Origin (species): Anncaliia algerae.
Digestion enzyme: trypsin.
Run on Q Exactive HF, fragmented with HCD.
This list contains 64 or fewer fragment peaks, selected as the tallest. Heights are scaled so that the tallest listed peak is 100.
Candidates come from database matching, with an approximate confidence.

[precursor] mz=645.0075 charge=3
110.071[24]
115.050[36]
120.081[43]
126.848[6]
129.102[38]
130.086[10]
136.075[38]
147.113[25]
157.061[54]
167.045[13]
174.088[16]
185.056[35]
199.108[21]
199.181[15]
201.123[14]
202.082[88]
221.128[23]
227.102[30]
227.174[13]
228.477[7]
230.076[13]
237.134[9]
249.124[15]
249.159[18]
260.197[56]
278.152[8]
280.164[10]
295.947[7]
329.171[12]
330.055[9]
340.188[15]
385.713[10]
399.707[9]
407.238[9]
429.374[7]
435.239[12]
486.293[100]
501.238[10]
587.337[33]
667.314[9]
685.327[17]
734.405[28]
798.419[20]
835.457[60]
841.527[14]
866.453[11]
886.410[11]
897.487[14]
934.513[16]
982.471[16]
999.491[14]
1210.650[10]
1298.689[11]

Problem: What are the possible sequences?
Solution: SNPTVHSYLVTFTPELK [0.99]

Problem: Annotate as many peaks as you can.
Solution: 110.071 = imm. H, 120.081 = imm. F, 129.102 = y1-H2O, 130.086 = y1-NH3, 136.075 = imm. Y, 147.113 = y1, 174.088 = a2, 185.056 = b2-NH3, 199.108 = internal PT, 201.123 = internal TV, 202.082 = b2, 221.128 = internal TF-CO, 227.102 = internal PE, 237.134 = internal VH, 249.124 = internal TF, 260.197 = y2, 340.188 = internal PEL, 486.293 = y4, 587.337 = y5, 685.327 = internal PTVHSY, 734.405 = y6, 835.457 = y7, 866.453 = y15++, 886.410 = b8, 934.513 = y8, 982.471 = b9-NH3, 999.491 = b9, 1210.650 = y10

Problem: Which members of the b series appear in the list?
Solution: b2, b8 and b9.